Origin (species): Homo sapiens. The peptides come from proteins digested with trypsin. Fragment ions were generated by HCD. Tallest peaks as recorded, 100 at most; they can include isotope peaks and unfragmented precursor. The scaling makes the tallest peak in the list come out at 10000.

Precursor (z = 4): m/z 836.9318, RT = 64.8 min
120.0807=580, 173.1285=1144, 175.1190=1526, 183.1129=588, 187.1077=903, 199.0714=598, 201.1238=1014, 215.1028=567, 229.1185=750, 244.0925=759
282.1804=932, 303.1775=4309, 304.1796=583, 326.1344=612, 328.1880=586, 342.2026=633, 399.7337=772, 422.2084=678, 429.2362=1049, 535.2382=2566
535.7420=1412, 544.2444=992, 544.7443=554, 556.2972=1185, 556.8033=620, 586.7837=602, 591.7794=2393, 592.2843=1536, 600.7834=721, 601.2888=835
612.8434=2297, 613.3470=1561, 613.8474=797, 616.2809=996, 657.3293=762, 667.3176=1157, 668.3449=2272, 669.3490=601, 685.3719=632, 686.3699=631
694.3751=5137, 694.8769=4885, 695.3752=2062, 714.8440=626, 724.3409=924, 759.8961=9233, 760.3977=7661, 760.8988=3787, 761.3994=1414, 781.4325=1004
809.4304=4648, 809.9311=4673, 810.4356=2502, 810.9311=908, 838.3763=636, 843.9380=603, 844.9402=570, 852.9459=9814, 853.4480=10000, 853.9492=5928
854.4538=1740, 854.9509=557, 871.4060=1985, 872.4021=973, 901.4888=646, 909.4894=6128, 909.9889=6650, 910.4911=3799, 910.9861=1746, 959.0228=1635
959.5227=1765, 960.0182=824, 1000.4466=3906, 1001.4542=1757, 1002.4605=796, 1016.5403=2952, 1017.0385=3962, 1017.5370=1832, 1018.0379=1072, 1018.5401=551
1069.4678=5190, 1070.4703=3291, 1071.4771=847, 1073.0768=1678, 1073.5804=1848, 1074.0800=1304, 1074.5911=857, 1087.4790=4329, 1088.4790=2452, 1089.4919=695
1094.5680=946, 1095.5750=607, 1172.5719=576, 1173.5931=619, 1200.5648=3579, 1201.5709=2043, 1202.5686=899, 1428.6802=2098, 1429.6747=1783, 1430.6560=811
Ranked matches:
1. (pyro)-QVDQGRGFESILDVLSVMYINAQLPREQR (very high)
Modifications: cyclisation to pyroglutamate on the N-terminus
Molecular formula: C146H234N42O46S
Error: -0.1 ppm
Matched intensity: 96%
Cleavages seen: 20 of 28
Protein: MTOR-associated protein MEAK7 (MEAK7, Q6P9B6)
Protein positions: 235-263
Organism: Homo sapiens
Stretches of unproven order: Q1-D3, Q4-R6, N21-Q23, P25-E27
Peak assignments: 175.12 (y1); 303.18 (y2); 685.37 (y5); 399.73 (y6(2+)); 556.30 (y9(2+)); 612.84 (y10(2+)); 694.38 (y11(2+)); 759.90 (y12(2+)); 809.43 (y13(2+)); 852.95 (y14(2+)); 909.49 (y15(2+)); 959.02 (y16(2+)); 1016.54 (y17(2+)); 1073.08 (y18(2+)); 326.13 (b3); 667.32 (b6); 724.34 (b7); 871.41 (b8); 1000.45 (b9); 1087.48 (b10); 544.24 (b10(2+)); 1200.56 (b11); 600.78 (b11(2+)); 657.33 (b12(2+)); 1428.68 (b13); 714.84 (b13(2+)); 668.34 (y5-NH3); 781.43 (y6-NH3); 1094.57 (y9-NH3); 843.94 (y14-H2O(2+)); 1069.47 (b10-H2O); 535.24 (b10-H2O(2+)); 591.78 (b11-H2O(2+)); 183.11 (a2); 1172.57 (a11); 173.13 (internal SI-CO); 187.11 (internal SV); 201.12 (internal SI); 215.10 (internal VD); 229.12 (internal LD); 244.09 (internal DQ); 328.19 (internal LDV); 342.20 (internal ILD); 429.24 (internal SILD); 120.08 (imm F); 304.18 (y2 M+1); 535.74 (b10-H2O(2+) M+1); 544.74 (b10(2+) M+1); 556.80 (y9(2+) M+1); 592.28 (b11-H2O(2+) M+1); 601.29 (b11(2+) M+1); 613.35 (y10(2+) M+1); 613.85 (y10(2+) M+2); 669.35 (y5-NH3 M+1); 694.88 (y11(2+) M+1); 695.38 (y11(2+) M+2); 760.40 (y12(2+) M+1); 760.90 (y12(2+) M+2); 761.40 (y12(2+) M+3); 809.93 (y13(2+) M+1); 810.44 (y13(2+) M+2); 810.93 (y13(2+) M+3); 853.45 (y14(2+) M+1); 853.95 (y14(2+) M+2); 854.45 (y14(2+) M+3); 872.40 (b8 M+1); 909.99 (y15(2+) M+1); 910.49 (y15(2+) M+2); 910.99 (y15(2+) M+3); 959.52 (y16(2+) M+1); 960.02 (y16(2+) M+2); 1001.45 (b9 M+1); 1002.46 (b9 M+2); 1017.04 (y17(2+) M+1); 1017.54 (y17(2+) M+2); 1018.04 (y17(2+) M+3); 1070.47 (b10-H2O M+1); 1071.48 (b10-H2O M+2); 1073.58 (y18(2+) M+1); 1074.08 (y18(2+) M+2); 1074.59 (y18(2+) M+3); 1088.48 (b10 M+1); 1089.49 (b10 M+2); 1095.58 (y9-NH3 M+1); 1201.57 (b11 M+1); 1202.57 (b11 M+2); 1429.67 (b13 M+1)